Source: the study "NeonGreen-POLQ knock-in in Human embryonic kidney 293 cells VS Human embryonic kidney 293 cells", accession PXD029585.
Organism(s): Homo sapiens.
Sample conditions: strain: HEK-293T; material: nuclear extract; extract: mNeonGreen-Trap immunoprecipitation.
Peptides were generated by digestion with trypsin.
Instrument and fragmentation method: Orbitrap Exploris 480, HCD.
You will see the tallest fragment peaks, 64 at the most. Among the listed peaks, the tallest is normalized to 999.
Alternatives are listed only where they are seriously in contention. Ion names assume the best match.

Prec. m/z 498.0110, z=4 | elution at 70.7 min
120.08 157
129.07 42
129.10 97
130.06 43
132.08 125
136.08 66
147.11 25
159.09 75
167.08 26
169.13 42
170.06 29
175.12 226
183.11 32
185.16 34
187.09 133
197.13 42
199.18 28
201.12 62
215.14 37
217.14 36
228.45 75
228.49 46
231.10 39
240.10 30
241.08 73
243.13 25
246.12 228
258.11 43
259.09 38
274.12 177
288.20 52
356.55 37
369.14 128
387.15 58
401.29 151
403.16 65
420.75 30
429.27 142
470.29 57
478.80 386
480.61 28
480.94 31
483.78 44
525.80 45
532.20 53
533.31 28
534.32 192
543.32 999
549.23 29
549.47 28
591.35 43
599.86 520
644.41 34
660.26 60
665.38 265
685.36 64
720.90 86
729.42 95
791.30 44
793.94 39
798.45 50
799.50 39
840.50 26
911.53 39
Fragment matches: 175.12 (y1 +R) | 288.20 (y2 +L) | 401.29 (y3 +L) | 644.41 (y5 +KD) | 429.27 (y7(2+) +GR) | 478.80 (y8(2+) +V) | 543.32 (y9(2+) +E) | 599.86 (y10(2+) +I) | 665.38 (y11(2+) +M) | 729.42 (y12(2+) +Q) | 793.94 (y13(2+) +E) | 274.12 (b2 +SW) | 403.16 (b3 +E) | 532.20 (b4 +E) | 660.26 (b5 +Q) | 791.30 (b6 +M) | 840.50 (y7-NH3) | 420.75 (y7-NH3(2+)) | 470.29 (y8-NH3(2+)) | 534.32 (y9-H2O(2+)) | 591.35 (y10-NH3(2+)) | 720.90 (y12-NH3(2+)) | 246.12 (a2) | 215.14 (int(IE-CO)) | 231.10 (int(EE-CO)) | 240.10 (int(EQ-H2O)) | 241.08 (int(EE-H2O)) | 243.13 (int(IE)) | 258.11 (int(EQ)) | 259.09 (int(EE)) | 369.14 (int(EEQ-H2O)) | 387.15 (int(EEQ)) | 159.09 (imm W)
Best match: SWEEQMIEVGRKDLLR
Confidence: 0.99
Modifications: none; Chemical formula: C86H141N25O27S; Calculated mass: 1988.0149 Da; Mass error: -0.0 ppm; Intensity explained: 74%; Cleavages seen: 12 of 15; Neutral mass: 1988.015 Da; Order not shown by the fragments: S1-W2, G10-R11, K12-D13